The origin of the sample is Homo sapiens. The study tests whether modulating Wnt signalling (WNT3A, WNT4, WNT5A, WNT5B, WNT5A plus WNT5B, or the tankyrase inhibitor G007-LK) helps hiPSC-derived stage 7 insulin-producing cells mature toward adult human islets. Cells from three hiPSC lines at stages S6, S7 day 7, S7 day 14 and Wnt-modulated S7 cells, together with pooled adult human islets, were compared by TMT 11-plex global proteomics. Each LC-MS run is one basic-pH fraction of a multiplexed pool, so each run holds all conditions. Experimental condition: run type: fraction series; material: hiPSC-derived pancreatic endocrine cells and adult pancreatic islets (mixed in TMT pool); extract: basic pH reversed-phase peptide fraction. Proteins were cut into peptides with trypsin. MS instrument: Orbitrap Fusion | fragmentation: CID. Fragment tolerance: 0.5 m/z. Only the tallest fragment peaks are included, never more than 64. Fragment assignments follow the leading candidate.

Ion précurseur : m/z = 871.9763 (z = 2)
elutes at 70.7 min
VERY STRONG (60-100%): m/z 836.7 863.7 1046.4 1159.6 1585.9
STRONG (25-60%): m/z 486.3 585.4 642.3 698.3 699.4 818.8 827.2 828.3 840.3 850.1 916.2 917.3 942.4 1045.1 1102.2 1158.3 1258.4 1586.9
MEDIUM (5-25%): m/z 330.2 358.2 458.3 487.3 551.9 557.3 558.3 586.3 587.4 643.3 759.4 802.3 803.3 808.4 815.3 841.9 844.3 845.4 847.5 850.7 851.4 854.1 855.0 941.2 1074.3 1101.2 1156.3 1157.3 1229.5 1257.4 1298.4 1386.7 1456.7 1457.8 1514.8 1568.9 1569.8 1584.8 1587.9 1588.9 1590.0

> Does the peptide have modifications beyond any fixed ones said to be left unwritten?
Yes (a TMT 6/10/11-plex tag on the N-terminus and carbamidomethylation on C8).

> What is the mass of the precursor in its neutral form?
Neutral mass: 1741.938 Da; formula: (m/z − 1.00728) × 2.

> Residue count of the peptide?
14 residues in total.

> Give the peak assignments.
642.3,y6
802.3,y7 +C(+57.02)
916.2,y8 +N
1045.1,y9 +E
1158.3,y10 +I
1257.4,y11 +V
1456.7,y13 +AQ
358.2,b2 +(+229.16)-GA
486.3,b3 +Q
585.4,b4 +V
698.3,b5 +I
827.2,b6 +E
941.2,b7 +N
1101.2,b8 +C(+57.02)
863.7,parent-NH3²⁺
487.3,b3 13C
586.3,b4 13C

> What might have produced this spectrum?
#1 (+229.16)-GAQVIENC(+57.02)PVTGIR, 0.99

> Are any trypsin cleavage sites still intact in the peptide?
None were missed.

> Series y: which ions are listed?
y6, y7, y8, y9, y10, y11 and y13.